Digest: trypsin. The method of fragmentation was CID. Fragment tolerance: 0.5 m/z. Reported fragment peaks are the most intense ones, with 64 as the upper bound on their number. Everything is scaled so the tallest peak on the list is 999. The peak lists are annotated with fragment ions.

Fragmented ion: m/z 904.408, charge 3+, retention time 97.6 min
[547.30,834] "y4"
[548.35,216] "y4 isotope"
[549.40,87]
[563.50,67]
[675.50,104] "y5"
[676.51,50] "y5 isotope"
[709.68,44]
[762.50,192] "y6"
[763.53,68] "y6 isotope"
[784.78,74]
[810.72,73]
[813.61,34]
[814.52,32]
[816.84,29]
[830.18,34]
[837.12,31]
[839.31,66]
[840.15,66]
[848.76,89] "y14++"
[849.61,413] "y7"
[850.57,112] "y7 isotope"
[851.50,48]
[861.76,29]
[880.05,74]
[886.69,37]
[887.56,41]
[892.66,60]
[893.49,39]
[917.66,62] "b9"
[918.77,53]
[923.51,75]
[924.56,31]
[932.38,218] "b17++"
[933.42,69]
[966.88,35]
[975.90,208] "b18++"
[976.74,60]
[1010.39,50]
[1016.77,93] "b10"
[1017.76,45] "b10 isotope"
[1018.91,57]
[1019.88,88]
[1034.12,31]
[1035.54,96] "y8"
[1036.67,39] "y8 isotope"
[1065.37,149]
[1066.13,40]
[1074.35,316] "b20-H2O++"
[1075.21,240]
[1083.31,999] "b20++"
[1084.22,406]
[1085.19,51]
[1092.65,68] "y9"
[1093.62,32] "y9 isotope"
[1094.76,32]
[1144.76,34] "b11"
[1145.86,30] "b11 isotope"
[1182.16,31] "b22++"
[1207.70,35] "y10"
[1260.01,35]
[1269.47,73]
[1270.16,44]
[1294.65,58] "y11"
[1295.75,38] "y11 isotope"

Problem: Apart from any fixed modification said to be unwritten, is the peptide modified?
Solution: Yes. Present: carbamidomethylation on C12 and propionamide on C23.

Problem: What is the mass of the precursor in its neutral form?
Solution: The calculation (m/z − 1.00728) × 3 returns 2710.202 Da.

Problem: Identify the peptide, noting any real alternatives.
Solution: TTGGKDEEVVQC(cam)LSDGWSSQPTC(pam)R
Confidence: 0.85
Alternatives: none of these [0.15]

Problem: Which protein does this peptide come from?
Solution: Coagulation factor XIII B chain (F13B, P05160), residues 124 to 147.

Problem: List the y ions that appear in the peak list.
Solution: y4, y5, y6, y7, y8, y9, y10, y11 and y14.

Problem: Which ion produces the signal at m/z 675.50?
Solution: m/z 675.50 is due to y5, that is, the last 5 residues (QPTCR), charge 1+.

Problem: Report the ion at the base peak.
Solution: The peak at m/z 1083.31 is b20++: the first 20 residues (TTGGKDEEVVQCLSDGWSSQ), charge 2+.